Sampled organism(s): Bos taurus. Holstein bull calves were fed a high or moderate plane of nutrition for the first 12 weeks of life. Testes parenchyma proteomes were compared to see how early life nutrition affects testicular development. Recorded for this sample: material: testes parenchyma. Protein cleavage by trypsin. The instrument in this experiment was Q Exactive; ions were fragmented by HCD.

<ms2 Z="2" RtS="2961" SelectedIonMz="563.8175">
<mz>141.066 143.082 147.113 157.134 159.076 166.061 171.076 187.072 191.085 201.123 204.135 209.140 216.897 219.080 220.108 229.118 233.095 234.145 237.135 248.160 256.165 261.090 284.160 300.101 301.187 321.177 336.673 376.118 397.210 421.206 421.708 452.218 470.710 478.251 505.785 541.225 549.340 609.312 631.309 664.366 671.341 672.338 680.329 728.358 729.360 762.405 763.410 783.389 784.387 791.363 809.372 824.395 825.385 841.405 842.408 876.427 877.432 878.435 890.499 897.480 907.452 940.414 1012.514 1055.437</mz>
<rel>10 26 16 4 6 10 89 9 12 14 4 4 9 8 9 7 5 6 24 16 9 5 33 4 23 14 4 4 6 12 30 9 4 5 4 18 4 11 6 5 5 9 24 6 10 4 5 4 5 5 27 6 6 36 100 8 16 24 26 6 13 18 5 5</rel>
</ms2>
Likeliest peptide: VHPALDAYIK
P(correct): 0.60
Not ruled out: anything else (confidence 0.40)
Measured neutral mass: 1125.620 Da
Explained peaks:
y1	147.113
a2	209.140
b2	237.135
y8	890.499
Further peaks fit a co-eluting peptide: ADMEDLMSSK (2+, m/z 563.74): b2 187.072, y2 234.145, y3 321.177, y4 452.218, y6 680.329, y7 809.372, y8 940.414, y9 1055.437